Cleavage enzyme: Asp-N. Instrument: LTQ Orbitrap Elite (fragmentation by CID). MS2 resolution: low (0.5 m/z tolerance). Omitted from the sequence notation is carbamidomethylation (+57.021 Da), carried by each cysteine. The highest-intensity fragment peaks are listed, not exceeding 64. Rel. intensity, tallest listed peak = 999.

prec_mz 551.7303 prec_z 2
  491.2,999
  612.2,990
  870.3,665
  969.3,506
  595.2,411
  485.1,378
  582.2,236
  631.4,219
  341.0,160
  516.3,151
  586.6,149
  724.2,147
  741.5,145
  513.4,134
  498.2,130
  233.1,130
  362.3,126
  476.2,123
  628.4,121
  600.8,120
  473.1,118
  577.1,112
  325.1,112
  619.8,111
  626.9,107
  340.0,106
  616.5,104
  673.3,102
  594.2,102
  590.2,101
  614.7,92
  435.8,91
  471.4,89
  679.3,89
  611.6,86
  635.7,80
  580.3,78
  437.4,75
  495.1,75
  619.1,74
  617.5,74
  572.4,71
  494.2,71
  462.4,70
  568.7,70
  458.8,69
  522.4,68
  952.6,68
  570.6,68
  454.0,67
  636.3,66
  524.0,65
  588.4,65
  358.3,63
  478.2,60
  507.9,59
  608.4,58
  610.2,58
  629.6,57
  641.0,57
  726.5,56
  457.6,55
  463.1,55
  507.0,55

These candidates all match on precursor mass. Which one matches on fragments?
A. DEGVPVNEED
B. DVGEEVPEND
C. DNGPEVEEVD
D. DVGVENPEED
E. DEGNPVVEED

Best fit: C
Matches among the b and y ions: 2 for A, 3 for B, 9 for C, 2 for D and 5 for E.

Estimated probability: 99%
Fragment assignments: y2 at 233.1; y3 at 362.3; y4 at 491.2; y5 at 590.2; b6 at 612.2; b7 at 741.5; b8 at 870.3; b9 at 969.3; y4-H2O at 473.1; y5-H2O at 572.4; b5-H2O at 495.1; b6-H2O at 594.2; b6-NH3 at 595.2; b7-NH3 at 724.2